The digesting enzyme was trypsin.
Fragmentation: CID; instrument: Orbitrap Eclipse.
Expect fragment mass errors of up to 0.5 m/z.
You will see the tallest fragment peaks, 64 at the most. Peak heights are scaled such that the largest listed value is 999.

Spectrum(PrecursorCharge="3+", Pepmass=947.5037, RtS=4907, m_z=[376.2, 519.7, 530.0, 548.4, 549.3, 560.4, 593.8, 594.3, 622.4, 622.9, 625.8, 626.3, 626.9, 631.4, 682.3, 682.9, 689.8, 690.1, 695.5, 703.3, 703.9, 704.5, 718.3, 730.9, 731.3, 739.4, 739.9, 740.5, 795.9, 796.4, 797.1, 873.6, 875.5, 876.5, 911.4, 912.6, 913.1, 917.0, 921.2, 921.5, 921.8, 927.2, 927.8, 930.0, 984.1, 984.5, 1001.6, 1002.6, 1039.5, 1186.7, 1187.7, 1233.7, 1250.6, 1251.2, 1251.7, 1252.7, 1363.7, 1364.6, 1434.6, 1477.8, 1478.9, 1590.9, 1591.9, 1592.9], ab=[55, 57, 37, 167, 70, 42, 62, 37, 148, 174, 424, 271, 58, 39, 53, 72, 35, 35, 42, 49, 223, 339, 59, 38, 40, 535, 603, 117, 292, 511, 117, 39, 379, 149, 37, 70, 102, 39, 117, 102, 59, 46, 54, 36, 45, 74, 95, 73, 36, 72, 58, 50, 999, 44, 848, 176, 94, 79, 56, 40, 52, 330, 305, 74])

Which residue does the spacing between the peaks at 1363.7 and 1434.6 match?
The peaks are 70.9 apart, matching alanine (A) with residue mass 71.0.

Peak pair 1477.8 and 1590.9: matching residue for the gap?
Observed difference: 113.1. Matching residue: leucine or isoleucine (L/I). Residue mass: 113.1.

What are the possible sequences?
1. [+304.2071]-AAIAELQGQGYALPDYPDDPK[+304.2071]	99%

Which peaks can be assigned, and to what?
548.4 (y2), 875.5 (y5), 1250.6 (y8), 625.8 (y8^2+), 1363.7 (y9), 682.3 (y9^2+), 1434.6 (y10), 718.3 (y10^2+), 376.2 (b1), 560.4 (b3), 631.4 (b4), 873.6 (b6), 1001.6 (b7), 1186.7 (b9), 622.4 (b10^2+), 703.9 (b11^2+), 1477.8 (b12), 739.9 (b12^2+), 1590.9 (b13), 796.4 (b13^2+), 911.4 (y14-H2O^2+), 549.3 (y2 isotope), 876.5 (y5 isotope), 1002.6 (b7 isotope), 1187.7 (b9 isotope), 1364.6 (y9 isotope), 1591.9 (b13 isotope)

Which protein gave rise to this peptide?
Isocitrate dehydrogenase [NADP] (KY5_1371c, A0A291Q3V9), residues 95 to 115.

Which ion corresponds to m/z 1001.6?
Peak at m/z 1001.6, assigned b7: the first 7 residues (AAIAELQ), charge 1+.

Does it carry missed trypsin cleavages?
Zero.

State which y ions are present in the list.
y2, y5, y8, y9 and y10.